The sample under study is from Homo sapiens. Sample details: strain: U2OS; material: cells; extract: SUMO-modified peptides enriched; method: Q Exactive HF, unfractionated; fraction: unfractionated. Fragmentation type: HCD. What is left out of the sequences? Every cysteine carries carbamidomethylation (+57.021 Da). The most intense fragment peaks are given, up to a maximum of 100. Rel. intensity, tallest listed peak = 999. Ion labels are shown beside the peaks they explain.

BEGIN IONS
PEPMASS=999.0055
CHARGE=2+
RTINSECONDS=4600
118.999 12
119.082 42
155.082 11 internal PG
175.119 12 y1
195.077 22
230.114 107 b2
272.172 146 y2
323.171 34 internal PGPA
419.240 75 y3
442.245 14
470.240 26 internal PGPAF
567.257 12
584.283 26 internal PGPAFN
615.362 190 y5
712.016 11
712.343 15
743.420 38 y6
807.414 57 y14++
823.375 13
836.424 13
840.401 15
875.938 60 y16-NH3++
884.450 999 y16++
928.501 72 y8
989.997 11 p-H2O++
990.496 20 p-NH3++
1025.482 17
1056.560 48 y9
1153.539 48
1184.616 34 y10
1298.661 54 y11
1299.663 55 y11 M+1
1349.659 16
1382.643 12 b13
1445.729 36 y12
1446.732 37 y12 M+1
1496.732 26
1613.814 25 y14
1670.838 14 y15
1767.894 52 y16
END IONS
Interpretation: TQPGPAFNQQGQQPVFPR, high, 99%
Molecular formula: C89H133N27O26
Monoisotopic mass: 1995.9915 Da
Explained intensity: 89%
Organism: Homo sapiens